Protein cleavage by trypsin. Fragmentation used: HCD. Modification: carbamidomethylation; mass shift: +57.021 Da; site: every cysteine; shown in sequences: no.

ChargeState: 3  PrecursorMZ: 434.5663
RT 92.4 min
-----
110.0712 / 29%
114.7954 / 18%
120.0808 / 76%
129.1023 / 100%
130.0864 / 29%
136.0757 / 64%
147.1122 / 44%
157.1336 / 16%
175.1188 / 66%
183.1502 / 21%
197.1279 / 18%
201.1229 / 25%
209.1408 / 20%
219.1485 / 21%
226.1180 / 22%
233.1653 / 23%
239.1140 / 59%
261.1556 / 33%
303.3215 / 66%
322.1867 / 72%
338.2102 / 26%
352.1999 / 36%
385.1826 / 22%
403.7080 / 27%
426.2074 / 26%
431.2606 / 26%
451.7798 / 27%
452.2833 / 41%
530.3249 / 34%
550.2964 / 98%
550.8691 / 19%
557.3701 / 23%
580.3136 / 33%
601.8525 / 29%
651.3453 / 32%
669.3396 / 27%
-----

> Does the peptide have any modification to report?
No, none to report.

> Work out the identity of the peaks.
175.1188 [y1 +R], 322.1867 [y2 +F], 550.2964 [y4 +DI], 239.1140 [b2 +TH], 352.1999 [b3 +L], 580.3136 [b5 +LD], 651.3453 [b6 +A], 110.0712 [imm H], 120.0808 [imm F]

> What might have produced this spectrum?
* THLLDATDIFR - near certain, 99%

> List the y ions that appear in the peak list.
y1, y2 and y4.

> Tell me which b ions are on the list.
b2, b3, b5 and b6.

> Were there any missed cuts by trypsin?
Missed sites: 0.